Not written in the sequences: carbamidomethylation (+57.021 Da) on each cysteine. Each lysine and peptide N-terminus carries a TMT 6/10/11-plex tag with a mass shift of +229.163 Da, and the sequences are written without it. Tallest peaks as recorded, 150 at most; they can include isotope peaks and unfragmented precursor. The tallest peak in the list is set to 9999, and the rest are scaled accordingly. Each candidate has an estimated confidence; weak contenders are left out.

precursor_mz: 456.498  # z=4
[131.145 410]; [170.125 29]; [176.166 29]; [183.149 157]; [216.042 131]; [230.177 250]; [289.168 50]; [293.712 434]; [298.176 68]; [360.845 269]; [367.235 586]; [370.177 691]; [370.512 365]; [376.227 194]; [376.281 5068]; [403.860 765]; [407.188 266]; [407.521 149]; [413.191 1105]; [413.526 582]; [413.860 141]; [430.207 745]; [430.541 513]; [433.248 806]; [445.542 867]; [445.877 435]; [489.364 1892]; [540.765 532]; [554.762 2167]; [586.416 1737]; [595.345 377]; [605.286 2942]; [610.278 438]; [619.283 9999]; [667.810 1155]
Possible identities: {"HIDRNY[Phospho]EPLK": 0.99}
Modifications: phosphorylation on Y6
Formula: C73[13C]8H130N19[15N]2O24P
Monoisotopic mass: 1821.9544 Da
Protein: Epidermal growth factor receptor kinase substrate 8 (EPS8, Q12929)
Measured neutral mass: 1821.963 Da
Order not shown by the fragments: I2-D3
Fragment assignments: [(619.283, "b7(2+)"), (376.281, "y1"), (554.762, "b6(2+)"), (489.364, "y2"), (586.416, "y3"), (667.810, "b8(2+)"), (413.191, "b7(3+)"), (445.542, "b8(3+)"), (433.248, "b5(2+)"), (370.177, "b6(3+)"), (367.235, "b1"), (413.526, "b7(3+)+i"), (610.278, "b7-H2O(2+)"), (445.877, "b8(3+)+i"), (293.712, "y3(2+)"), (131.145, "tag reporter"), (595.345, "b3"), (370.512, "b6(3+)+i"), (376.227, "b4(2+)"), (413.860, "b7(3+)+2i"), (216.042, "imm Y(ph)"), (298.176, "b3(2+)"), (289.168, "b5(3+)")]

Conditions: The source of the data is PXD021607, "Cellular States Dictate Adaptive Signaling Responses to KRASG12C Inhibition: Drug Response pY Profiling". The sample is from Homo sapiens. Sample conditions: material: KRAS G12C lung cancer cell lines; genotype: KRAS G12C; extract: phosphotyrosine peptide enrichment (anti-pY-1000 and IMAC). The digesting enzyme was trypsin. Source instrument: Q Exactive.